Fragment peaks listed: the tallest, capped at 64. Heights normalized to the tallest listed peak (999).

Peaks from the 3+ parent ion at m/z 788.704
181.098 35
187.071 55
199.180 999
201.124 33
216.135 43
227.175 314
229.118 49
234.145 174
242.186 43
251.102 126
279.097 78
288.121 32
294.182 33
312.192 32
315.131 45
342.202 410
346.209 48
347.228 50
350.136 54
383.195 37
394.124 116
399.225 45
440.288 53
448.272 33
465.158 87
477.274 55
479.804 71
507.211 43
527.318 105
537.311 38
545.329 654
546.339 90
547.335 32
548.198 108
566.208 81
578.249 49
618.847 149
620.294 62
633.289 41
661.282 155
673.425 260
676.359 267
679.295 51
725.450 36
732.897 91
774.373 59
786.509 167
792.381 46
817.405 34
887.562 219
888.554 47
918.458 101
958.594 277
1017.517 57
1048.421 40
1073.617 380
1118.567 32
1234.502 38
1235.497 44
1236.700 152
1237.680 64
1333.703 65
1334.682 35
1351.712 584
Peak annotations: {"187.07": "b2", "294.18": "y5(2+)", "315.13": "b3", "346.21": "y3", "817.41": "y7", "918.46": "y8", "1017.52": "y9", "1048.42": "b9", "1234.50": "b10", "1235.50": "b10 M+1"}
Proposed peptides: {"GEQPDDKYDWIVTDDQIAQK": "highly likely, 85%", "something else": "less likely, 15%"}
PTMs: none | Elemental formula: C103H154N26O38 | Matched intensity: 6%

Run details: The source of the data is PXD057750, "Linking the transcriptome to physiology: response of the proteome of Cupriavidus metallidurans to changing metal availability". Sampled organism(s): Cupriavidus metallidurans CH34. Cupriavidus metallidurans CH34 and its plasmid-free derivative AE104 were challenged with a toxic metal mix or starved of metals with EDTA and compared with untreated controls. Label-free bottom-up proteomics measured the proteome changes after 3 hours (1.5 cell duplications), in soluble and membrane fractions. Conditions of this sample: medium: Tris-buffered mineral salt medium with sodium gluconate. Enzyme: trypsin. Data were collected with HCD fragmentation on Orbitrap Exploris 480.